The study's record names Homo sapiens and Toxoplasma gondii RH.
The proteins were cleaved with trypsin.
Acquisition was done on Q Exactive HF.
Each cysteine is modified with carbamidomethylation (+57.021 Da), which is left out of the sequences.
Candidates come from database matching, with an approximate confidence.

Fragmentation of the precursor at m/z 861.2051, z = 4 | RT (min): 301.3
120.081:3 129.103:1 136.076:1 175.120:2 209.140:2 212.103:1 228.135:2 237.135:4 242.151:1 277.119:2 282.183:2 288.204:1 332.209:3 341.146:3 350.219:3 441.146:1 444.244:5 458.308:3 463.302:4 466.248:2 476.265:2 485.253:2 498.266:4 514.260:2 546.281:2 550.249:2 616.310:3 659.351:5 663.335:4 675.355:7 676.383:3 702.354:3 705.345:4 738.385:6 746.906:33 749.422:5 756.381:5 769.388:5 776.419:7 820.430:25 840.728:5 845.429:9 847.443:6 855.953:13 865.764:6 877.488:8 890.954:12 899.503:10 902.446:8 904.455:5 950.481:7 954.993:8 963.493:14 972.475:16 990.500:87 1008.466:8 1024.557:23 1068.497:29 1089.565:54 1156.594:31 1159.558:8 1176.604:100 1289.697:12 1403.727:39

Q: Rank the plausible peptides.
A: HVILGTQQFKPNEFASQINLSVENAW(+31.99)GILR (0.90)

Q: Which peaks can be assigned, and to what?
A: immonium F (120.081), y1+ (175.120), a2+ (209.140), int PN (212.103), int IN (228.135), b2+ (237.135), int QI (242.151), int EF (277.119), y2+ (288.204), b3-H2O+ (332.209), int PNE (341.146), b3+ (350.219), y4+ (458.308), b4+ (463.302), b13+++ (498.266), y5-NH3+ (659.351), y5+ (676.383), y12++ (702.354), b13-NH3++ (738.385), b13++ (746.906), b7+ (749.422), b14++ (820.430), b15-NH3++ (847.443), b15++ (855.953), b8+ (877.488), b16-NH3++ (890.954), b17-NH3++ (954.993), b17++ (963.493), y8-H2O+ (972.475), y8+ (990.500), b9+ (1024.557), y9+ (1089.565), y10-NH3+ (1159.558), y10+ (1176.604), y11+ (1289.697), y12+ (1403.727)

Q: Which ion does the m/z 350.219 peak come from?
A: The ion observed at m/z 350.219 is b3+. It represents the first 3 residues (HVI), charge 1+.